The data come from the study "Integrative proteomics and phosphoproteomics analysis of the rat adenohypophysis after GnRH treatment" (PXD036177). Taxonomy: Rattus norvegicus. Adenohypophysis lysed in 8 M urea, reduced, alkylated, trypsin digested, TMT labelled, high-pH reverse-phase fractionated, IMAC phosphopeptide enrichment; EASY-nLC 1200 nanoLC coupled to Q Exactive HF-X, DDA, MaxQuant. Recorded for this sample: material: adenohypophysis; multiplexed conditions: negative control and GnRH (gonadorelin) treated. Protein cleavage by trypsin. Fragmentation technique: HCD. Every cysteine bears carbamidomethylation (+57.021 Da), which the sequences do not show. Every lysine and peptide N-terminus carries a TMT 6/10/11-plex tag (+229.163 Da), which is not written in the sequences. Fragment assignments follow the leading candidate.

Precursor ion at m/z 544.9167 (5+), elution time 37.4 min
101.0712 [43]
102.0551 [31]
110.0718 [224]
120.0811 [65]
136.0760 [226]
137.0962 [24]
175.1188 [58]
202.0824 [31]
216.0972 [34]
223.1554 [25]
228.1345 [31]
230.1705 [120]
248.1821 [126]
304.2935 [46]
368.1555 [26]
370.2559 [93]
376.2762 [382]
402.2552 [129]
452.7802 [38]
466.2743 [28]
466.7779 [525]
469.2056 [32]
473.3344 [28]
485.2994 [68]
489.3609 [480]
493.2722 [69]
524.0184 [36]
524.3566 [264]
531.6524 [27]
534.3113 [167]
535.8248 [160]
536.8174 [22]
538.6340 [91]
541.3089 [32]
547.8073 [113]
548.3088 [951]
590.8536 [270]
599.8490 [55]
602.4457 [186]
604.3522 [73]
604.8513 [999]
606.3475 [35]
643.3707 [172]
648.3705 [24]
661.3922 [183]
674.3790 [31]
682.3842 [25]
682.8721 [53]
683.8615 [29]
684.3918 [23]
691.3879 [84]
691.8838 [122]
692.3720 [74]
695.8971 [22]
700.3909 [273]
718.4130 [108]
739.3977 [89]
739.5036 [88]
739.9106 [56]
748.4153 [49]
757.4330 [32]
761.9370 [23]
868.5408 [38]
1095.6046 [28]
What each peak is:
  376.2762 y1 +K
  489.3609 y2 +I
  602.4457 y3 +I
  739.5036 y4 +H
  370.2559 y4 2+
  868.5408 y5 +E
  485.2994 y6 2+ +T
  535.8248 y7 2+ +T
  599.8490 y8 2+ +Q
  643.3707 y9 2+ +S
  700.3909 y10 2+ +N
  402.2552 b3 2+ +TKD
  466.7779 b4 2+ +E
  1095.6046 b5 +Y
  548.3088 b5 2+
  604.8513 b6 2+ +L
  661.3922 b7 2+ +I
  718.4130 b8 2+ +N
  761.9370 b9 2+ +S
  590.8536 y8-H2O 2+
  691.3879 y10-H2O 2+
  691.8838 y10-NH3 2+
  748.4153 y11-NH3 2+
  541.3089 prec-H2O 5+
  202.0824 internal NS
  216.0972 internal SQ
  228.1345 internal IN
  368.1555 internal TEH
  469.2056 internal TTEH
  101.0712 immonium Q
  102.0551 immonium E
  110.0718 immonium H
  136.0760 immonium Y
  230.1705 whole tag
Candidates:
#1 TKDEYLINSQTTEHIIK (99%)
PTMs: only the fixed ones; Molecular formula: C113[13C]12H205N26[15N]3O37; Intensity explained: 78%; From protein: Isoleucine--tRNA ligase, mitochondrial (Iars2, A0A0G2K261); Position in protein: 539-555; Protein's organism: Rattus norvegicus; Precursor neutral mass: 2719.547 Da; Order taken from the database: T1-D3